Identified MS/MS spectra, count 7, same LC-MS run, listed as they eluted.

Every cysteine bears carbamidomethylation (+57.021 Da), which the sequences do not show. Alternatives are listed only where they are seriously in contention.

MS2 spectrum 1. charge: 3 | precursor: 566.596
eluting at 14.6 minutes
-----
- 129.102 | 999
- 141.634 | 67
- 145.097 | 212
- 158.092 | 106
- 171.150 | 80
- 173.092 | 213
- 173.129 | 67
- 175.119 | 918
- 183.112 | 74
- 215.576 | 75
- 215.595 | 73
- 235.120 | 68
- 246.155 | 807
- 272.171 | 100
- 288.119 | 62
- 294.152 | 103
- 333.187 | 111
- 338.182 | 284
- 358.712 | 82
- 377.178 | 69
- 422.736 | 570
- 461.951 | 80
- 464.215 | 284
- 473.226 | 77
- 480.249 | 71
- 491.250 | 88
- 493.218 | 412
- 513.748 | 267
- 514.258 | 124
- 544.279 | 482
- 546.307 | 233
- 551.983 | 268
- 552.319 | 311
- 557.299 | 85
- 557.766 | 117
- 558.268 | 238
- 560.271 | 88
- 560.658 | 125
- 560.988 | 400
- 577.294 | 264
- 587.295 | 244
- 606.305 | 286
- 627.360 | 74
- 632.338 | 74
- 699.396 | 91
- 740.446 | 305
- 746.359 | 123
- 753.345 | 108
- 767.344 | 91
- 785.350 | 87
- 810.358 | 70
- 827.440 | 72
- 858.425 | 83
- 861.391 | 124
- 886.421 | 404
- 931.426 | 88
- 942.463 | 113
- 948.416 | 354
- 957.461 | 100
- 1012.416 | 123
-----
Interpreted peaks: y1-NH3 158.092, y1 175.119, y2 246.155, b5++ 294.152, y3 333.187, y6++ 377.178, b9-H2O++ 464.215, b9++ 473.226, y4 493.218, b5 587.295, y5 606.305, y7-CH4SO 746.359, y6 753.345, y14++ 785.350, y7 810.358, y8-CH4SO 861.391, y9-CH4SO 948.416, y9 1012.416
Rank 1: KTYGHVSDGM(+15.99)ICSAR
Reliability: firm, 99%
Not ruled out: none close
Modified residues: oxidation on M10
Elemental formula: C69H112N22O24S2
Theoretical neutral mass: 1696.7661 Da
Explained intensity: 36%

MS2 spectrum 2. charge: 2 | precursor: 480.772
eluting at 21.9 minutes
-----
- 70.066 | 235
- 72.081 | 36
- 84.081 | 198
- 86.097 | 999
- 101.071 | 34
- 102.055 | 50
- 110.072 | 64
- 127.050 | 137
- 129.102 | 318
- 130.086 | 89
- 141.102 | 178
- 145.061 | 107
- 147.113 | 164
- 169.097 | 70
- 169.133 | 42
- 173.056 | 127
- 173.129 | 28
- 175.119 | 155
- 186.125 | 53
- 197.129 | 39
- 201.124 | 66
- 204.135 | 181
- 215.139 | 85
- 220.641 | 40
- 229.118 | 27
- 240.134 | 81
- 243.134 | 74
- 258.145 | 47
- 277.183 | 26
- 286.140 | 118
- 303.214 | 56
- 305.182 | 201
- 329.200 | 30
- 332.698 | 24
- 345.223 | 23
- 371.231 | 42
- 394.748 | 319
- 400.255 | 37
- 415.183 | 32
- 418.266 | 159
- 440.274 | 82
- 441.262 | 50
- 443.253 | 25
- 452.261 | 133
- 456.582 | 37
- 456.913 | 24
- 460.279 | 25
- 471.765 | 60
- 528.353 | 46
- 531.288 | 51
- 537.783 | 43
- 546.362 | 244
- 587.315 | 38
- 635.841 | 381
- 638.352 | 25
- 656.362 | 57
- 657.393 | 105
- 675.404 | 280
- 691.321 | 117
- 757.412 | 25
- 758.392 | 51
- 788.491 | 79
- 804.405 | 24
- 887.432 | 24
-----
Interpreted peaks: Imm-K-NH3 84.081, Imm-L/I 86.097, Imm-E 102.055, y1-H2O 129.102, y1-NH3 130.086, a2 145.061, y1 147.113, b2 173.056, y2-H2O 186.125, LT-H2O internal 197.129, y4-NH3++ 201.124, y2 204.135, LT internal 215.139, DL internal 229.118, LE internal 243.134, a3 258.145, b3 286.140, y3 305.182, y6-H2O++ 329.200, LEK internal 371.231, y7++ 394.748, y4-H2O 400.255, b4 415.183, y4 418.266, y8-H2O++ 443.253, y8++ 452.261, precursor-H2O++ 471.765, y5-H2O 528.353, y5 546.362, b6-H2O 638.352, b6 656.362, y6-H2O 657.393, y6 675.404, b7 757.412, y7 788.491
Rank 1: GDLEKLTGK
Reliability: firm, 99%
Not ruled out: none close
Modified residues: none
Elemental formula: C41H73N11O15
Theoretical neutral mass: 959.5288 Da
Explained intensity: 68%
Probably mixed in: ASICADAVR [z=2] - y1 175.119, y3 345.223, y5 531.288, y6 691.321, y7 804.405

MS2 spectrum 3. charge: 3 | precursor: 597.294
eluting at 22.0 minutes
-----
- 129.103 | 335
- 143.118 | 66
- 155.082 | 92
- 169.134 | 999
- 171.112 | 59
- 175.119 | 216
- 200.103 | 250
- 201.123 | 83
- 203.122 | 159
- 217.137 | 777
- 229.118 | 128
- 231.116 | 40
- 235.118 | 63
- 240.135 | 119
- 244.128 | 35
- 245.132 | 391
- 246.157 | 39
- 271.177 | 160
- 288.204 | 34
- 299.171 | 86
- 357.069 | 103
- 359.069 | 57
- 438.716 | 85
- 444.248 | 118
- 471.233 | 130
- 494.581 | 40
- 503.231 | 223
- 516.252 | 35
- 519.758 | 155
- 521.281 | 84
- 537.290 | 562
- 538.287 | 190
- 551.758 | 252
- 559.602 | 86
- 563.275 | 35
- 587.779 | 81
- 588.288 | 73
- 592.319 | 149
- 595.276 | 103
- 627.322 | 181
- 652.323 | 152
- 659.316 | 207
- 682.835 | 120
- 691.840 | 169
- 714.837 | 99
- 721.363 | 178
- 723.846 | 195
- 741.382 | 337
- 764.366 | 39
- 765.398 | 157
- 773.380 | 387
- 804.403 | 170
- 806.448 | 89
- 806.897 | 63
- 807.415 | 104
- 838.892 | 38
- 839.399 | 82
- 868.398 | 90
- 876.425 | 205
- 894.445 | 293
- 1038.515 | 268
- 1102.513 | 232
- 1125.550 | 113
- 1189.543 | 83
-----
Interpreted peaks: y1 175.119, a2 217.137, b2 245.132, y2 246.157, VEKS internal 444.248, y8-CH4SO++ 471.233, y8++ 503.231, y9-CH4SO++ 519.758, y4 521.281, y9++ 551.758, y14+++ 559.602, y10-CH4SO++ 563.275, y5 592.319, y10++ 595.276, y11-CH4SO++ 627.322, y11++ 659.316, y12-CH4SO++ 691.840, y12-H2O++ 714.837, y6 721.363, y12++ 723.846, y13-CH4SO++ 741.382, y13++ 773.380, y7-CH4SO 804.403, y14-CH4SO++ 806.897, y14++ 838.892, y7 868.398, y9-CH4SO 1038.515, y9 1102.513, y10-CH4SO 1125.550, y10 1189.543
Rank 1: LMVEKSPHM(+15.99)EAFQAR
Reliability: firm, 99%
Not ruled out: none close
Modified residues: oxidation on M9
Elemental formula: C77H124N22O23S2
Theoretical neutral mass: 1788.8651 Da
Explained intensity: 52%

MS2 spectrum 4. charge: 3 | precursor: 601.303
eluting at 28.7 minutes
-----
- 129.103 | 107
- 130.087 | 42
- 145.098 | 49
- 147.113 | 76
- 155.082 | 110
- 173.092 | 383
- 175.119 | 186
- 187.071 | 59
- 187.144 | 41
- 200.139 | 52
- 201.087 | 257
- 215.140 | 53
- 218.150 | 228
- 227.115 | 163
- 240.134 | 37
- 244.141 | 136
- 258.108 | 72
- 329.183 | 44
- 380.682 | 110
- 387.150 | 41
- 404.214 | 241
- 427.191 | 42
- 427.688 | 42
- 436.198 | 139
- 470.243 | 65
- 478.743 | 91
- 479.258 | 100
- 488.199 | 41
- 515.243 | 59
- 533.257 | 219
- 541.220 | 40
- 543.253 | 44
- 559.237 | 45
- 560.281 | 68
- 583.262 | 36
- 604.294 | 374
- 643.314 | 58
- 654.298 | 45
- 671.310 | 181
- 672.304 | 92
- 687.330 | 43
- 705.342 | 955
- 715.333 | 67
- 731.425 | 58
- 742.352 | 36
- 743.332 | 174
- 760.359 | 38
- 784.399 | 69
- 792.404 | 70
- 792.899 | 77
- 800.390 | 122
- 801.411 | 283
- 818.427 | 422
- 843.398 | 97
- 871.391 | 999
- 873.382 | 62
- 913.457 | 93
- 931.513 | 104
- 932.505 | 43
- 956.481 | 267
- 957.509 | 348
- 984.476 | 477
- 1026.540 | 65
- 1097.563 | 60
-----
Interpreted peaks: y1-H2O 129.103, y1-NH3 130.087, y1 147.113, a2 173.092, EG internal 187.071, LT-CO internal 187.144, y2-H2O 200.139, b2 201.087, LT internal 215.140, y2 218.150, b3 258.108, y3-H2O 329.183, b4 387.150, y4 404.214, b8-H2O++ 427.191, b8-NH3++ 427.688, b8++ 436.198, y5-H2O 515.243, y5 533.257, b5 543.253, y6 604.294, y7-H2O 687.330, y7 705.342, a7 715.333, b7 743.332, y15-H2O++ 792.404, y15-NH3++ 792.899, y15++ 801.411, y8 818.427, a8 843.398, b8 871.391, y9 931.513, a9 956.481, b9 984.476, b10 1097.563
Rank 1: AEGEREAQILTAEGEAK
Reliability: firm, 99%
Not ruled out: none close
Modified residues: none
Elemental formula: C74H124N22O30
Theoretical neutral mass: 1800.8854 Da
Explained intensity: 72%

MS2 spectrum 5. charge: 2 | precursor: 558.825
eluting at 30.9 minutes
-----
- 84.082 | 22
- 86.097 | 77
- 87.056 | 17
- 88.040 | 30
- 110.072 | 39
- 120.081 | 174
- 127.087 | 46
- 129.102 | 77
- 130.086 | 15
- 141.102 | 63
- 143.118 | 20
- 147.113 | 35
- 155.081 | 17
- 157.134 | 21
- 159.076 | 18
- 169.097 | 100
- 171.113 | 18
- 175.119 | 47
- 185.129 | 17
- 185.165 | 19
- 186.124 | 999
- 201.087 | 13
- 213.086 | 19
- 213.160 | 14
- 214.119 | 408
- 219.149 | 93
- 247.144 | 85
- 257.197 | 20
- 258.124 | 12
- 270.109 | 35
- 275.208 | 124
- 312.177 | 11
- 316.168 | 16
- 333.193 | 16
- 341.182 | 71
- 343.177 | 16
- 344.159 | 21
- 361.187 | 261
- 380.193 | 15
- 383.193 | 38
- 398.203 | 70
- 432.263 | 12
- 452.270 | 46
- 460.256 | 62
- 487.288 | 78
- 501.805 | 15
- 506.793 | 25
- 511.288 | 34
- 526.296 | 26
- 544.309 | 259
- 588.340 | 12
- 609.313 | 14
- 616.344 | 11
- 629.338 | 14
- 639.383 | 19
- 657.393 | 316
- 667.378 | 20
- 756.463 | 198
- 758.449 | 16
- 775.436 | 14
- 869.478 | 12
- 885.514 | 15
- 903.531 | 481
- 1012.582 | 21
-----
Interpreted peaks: Imm-K-NH3 84.082, Imm-L/I 86.097, a1 87.056, Imm-D 88.040, Imm-F 120.081, GP-CO internal 127.087, y1-H2O 129.102, y1-NH3 130.086, IG-CO internal 143.118, y1 147.113, GP internal 155.081, IG internal 171.113, VI-CO internal 185.165, a2 186.124, PD internal 213.086, VI internal 213.160, b2 214.119, VF-CO internal 219.149, VF internal 247.144, y2-H2O 257.197, GPD internal 270.109, y2 275.208, a3 333.193, PDK internal 341.182, b3-H2O 343.177, b3-NH3 344.159, b3 361.187, IGPD internal 383.193, GPDK internal 398.203, a4 432.263, y8++ 452.270, b4 460.256, y4 487.288, y9++ 501.805, y5-H2O 526.296, y5 544.309, y6-H2O 639.383, y6 657.393, y7 756.463, y8-H2O 885.514, y8 903.531
Rank 1: NVFVIGPDKK
Reliability: firm, 99%
Not ruled out: none close
Modified residues: none
Elemental formula: C52H85N13O14
Theoretical neutral mass: 1115.6339 Da
Explained intensity: 89%

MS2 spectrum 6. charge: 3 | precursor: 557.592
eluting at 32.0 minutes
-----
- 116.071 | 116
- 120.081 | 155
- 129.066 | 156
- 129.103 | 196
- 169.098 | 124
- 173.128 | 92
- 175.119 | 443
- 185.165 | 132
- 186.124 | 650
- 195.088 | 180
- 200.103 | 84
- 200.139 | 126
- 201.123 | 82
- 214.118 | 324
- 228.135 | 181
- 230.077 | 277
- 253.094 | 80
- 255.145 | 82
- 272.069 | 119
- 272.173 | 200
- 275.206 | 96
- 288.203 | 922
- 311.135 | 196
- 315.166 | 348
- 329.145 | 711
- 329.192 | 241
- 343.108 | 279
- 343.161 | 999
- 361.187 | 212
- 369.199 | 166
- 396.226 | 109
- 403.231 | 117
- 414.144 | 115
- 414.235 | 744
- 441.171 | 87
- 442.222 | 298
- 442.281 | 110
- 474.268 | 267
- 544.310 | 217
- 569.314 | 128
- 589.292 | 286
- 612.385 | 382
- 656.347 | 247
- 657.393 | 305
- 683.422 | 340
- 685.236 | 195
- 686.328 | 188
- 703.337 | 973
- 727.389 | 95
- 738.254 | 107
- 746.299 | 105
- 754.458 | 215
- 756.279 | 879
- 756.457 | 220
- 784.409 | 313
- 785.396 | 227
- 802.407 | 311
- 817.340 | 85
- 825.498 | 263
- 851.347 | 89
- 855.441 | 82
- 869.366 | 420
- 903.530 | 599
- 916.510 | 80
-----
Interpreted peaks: y1 175.119, y2 288.203, VND internal 329.145, y3 403.231, b4 441.171, y4 474.268, y5 589.292, b6 685.236, y6 703.337, b7 756.279, y7 802.407, b8-H2O 851.347, b8 869.366
Rank 1: STHDDEALVNDADLR
Reliability: firm, 99%
Not ruled out: none close
Modified residues: none
Elemental formula: C67H107N21O29
Theoretical neutral mass: 1669.7544 Da
Explained intensity: 33%

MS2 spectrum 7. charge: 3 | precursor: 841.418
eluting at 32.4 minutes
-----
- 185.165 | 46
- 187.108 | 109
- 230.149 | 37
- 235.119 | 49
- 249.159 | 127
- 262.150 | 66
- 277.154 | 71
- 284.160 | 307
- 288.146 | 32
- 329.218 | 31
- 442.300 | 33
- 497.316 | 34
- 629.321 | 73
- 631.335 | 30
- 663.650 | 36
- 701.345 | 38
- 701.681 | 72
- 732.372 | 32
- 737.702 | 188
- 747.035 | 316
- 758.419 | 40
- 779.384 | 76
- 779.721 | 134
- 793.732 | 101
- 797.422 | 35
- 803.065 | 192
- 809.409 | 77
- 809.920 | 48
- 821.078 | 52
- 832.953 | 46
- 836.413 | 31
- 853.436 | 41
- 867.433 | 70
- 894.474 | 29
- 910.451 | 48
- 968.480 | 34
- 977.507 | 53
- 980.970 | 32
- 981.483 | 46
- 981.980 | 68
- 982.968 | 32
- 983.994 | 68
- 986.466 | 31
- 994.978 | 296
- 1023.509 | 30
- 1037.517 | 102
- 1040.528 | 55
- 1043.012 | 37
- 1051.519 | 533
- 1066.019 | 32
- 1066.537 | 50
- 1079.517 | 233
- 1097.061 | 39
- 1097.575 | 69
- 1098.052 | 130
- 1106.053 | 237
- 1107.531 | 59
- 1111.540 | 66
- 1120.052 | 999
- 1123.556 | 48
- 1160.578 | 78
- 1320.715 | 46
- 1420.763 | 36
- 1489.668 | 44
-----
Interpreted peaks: y2 187.108, HP internal 235.119, a2 249.159, b2 277.154, y3 284.160, b7 867.433, y18++ 977.507, b17-NH3++ 986.466, b17++ 994.978, b18-NH3++ 1043.012, b18++ 1051.519, b9 1079.517, b19-NH3++ 1111.540, b19++ 1120.052, y20++ 1123.556, b13 1489.668
Rank 1: LYYEAARPDGSHELRTELHPAP
Reliability: good, 90%
Not ruled out: none close
Modified residues: none
Elemental formula: C112H168N32O35
Theoretical neutral mass: 2521.2350 Da
Explained intensity: 49%
Probably mixed in: TKVLLFNSPSNPTGAVHKPEEVR [z=3] - b2 230.149, b3 329.218, b4 442.300, y5 629.321, y7 894.474

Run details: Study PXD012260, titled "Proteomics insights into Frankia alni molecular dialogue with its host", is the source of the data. The sample material stems from Frankia alni ACN14a. Sample conditions: strain: ACN14a. Proteins were cut into peptides with trypsin. MS used: Q Exactive.